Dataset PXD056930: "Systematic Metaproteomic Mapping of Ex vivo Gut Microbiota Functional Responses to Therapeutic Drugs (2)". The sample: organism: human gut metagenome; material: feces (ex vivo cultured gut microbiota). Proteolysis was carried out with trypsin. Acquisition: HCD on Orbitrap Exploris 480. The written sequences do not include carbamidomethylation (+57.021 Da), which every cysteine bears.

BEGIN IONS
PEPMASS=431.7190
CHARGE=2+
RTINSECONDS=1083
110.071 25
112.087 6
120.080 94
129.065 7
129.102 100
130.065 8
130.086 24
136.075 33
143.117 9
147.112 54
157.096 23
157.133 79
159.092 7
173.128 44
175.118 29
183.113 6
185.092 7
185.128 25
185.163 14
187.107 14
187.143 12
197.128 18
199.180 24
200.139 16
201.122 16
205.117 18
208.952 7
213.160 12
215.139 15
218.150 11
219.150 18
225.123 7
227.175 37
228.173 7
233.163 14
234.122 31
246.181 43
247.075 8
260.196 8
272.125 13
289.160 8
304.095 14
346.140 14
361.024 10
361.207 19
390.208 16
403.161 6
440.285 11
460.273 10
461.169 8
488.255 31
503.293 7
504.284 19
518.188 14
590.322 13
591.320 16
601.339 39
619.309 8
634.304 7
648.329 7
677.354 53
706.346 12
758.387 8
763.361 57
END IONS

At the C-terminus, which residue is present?
K, that is, lysine.

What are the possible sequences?
VGDMVDVK
Match probability: 99%

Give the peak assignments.
129.102 (a2), 763.361 (y7), 147.112 (y1), 246.181 (y2), 130.086 (y1-NH3), 157.096 (b2), 361.207 (y3), 591.320 (y5), 346.140 (internal DMV), 304.095 (internal GDM), 272.125 (b3), 706.346 (y6), 460.273 (y4), 461.169 (internal DMVD), 403.161 (b4)